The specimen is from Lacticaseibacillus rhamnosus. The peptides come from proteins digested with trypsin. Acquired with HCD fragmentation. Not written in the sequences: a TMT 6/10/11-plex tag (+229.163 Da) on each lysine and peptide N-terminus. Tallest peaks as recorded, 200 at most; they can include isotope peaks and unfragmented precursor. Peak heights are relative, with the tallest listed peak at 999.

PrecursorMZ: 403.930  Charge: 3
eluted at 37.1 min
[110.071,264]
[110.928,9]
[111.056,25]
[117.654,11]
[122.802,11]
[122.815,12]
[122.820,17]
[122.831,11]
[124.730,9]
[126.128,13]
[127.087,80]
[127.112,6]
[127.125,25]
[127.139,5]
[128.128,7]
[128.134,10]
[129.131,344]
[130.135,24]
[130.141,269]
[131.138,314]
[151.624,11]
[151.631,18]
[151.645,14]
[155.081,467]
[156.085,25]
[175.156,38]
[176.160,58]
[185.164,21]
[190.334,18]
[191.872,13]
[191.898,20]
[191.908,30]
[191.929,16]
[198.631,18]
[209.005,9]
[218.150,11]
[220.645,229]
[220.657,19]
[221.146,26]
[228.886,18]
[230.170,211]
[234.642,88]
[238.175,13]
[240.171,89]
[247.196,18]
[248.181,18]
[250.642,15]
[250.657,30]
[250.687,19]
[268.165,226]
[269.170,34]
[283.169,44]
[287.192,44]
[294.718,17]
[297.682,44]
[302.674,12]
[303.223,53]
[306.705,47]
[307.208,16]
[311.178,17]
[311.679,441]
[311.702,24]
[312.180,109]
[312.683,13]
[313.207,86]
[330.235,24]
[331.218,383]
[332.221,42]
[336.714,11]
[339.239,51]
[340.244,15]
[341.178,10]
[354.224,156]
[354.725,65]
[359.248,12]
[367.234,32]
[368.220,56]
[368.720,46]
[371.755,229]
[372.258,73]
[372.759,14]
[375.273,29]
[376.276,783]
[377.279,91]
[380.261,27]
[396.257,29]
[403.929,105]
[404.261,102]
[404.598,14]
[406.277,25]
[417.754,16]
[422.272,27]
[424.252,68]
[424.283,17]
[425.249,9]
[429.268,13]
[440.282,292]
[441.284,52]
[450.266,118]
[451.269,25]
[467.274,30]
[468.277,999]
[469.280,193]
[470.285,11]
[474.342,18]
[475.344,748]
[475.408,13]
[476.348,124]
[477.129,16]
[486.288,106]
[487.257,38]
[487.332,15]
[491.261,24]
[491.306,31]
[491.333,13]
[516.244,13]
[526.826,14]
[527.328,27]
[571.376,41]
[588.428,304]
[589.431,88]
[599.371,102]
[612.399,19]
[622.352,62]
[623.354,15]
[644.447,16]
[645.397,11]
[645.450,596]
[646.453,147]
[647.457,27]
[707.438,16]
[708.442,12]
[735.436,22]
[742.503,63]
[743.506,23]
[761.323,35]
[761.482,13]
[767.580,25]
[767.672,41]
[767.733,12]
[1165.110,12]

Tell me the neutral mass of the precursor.
Mass (neutral) 1208.768 Da, computed as (m/z − 1.00728) × 3.

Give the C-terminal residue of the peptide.
That is lysine (K).

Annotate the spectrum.
* 376.276 = y1
* 475.344 = y2
* 238.175 = y2 2+
* 588.428 = y3
* 294.718 = y3 2+
* 645.450 = y4
* 742.503 = y5
* 371.755 = y5 2+
* 440.282 = y6 2+
* 331.218 = b1
* 468.277 = b2
* 234.642 = b2 2+
* 283.169 = b3 2+
* 622.352 = b4
* 311.679 = b4 2+
* 735.436 = b5
* 368.220 = b5 2+
* 417.754 = b6 2+
* 359.248 = y1-NH3
* 450.266 = b2-H2O
* 302.674 = b4-H2O 2+
* 303.223 = a1
* 707.438 = a5
* 403.929 = precursor 3+
* 127.087 = internal PG-CO
* 155.081 = internal PG
* 268.165 = internal PGL
* 367.234 = internal PGLV
* 110.071 = imm(H)
* 230.170 = intact tag
* 126.128 = reporter ion
* 127.125 = reporter ion
* 127.139 = reporter ion
* 128.128 = reporter ion
* 128.134 = reporter ion
* 129.131 = reporter ion
* 130.135 = reporter ion
* 130.141 = reporter ion
* 131.138 = reporter ion
* 156.085 = internal PG 13C
* 269.170 = internal PGL 13C
* 312.180 = b4 2+ 13C
* 312.683 = b4 2+ 13C2
* 332.221 = b1 13C
* 368.720 = b5 2+ 13C
* 372.258 = y5 2+ 13C
* 372.759 = y5 2+ 13C2
* 377.279 = y1 13C
* 404.261 = precursor 3+ 13C
* 404.598 = precursor 3+ 13C2
* 451.269 = b2-H2O 13C
* 469.280 = b2 13C
* 470.285 = b2 13C2
* 476.348 = y2 13C
* 589.431 = y3 13C
* 623.354 = b4 13C
* 646.453 = y4 13C
* 647.457 = y4 13C2
* 708.442 = a5 13C
* 743.506 = y5 13C

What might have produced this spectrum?
THPGLVK
Certainty: 99%

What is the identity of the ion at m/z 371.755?
The peak at m/z 371.755 comes from y5 2+, that is, the last 5 residues (PGLVK), charge 2+.